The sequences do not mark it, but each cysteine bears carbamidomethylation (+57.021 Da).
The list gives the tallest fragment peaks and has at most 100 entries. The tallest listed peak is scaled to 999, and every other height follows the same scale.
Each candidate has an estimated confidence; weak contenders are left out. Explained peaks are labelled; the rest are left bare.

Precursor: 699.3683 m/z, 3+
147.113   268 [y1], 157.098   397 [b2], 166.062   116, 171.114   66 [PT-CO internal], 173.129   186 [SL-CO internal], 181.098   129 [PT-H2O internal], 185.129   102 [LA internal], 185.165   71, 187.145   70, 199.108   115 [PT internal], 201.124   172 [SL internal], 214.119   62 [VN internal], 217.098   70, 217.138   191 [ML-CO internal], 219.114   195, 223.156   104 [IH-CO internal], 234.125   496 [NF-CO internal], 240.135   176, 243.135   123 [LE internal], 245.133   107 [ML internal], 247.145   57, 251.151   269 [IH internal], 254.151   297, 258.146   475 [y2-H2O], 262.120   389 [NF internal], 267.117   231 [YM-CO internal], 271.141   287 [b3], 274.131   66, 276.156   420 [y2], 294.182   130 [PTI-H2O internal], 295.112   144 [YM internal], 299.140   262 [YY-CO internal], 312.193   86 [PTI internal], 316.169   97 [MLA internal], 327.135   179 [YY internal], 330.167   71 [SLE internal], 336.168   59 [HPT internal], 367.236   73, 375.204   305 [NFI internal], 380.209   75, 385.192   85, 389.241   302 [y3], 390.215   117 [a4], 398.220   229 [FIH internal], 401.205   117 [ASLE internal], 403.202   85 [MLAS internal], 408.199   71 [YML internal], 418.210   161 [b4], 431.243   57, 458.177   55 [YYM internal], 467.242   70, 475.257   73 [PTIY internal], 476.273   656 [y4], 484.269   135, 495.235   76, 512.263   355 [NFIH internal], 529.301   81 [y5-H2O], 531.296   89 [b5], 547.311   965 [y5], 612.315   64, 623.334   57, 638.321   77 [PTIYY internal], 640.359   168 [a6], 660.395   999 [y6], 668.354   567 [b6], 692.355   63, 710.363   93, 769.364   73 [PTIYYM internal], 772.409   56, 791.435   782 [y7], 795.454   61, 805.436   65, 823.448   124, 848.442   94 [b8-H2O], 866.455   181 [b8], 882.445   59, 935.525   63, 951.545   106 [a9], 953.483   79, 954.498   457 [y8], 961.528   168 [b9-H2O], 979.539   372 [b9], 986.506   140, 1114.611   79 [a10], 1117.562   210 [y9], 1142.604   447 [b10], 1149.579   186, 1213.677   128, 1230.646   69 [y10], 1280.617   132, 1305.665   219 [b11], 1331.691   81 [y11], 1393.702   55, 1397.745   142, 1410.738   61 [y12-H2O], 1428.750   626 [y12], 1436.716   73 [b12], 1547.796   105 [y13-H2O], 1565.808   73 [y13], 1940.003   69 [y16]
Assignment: GVNFIHPTIYYMLASLEK 99%
Modified residues: none
Theoretical neutral mass: 2095.0812 Da
Bonds covered: 16 of 17
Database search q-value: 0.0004
Protein match: Ring-infected erythrocyte surface antigen (PF3D7_1149200, Q8IHN1)
Organism: Plasmodium falciparum
Measured neutral mass: 2095.083 Da
Order not fixed by the main ion series: G1-V2

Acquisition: The sample was prepared from Plasmodium falciparum 3D7. Sample details: strain: 3D7; genotype: PfMed31 HA-tagged; treatment: bait: PfMed31-HA. Proteins were cut into peptides with trypsin. MS used: Q Exactive.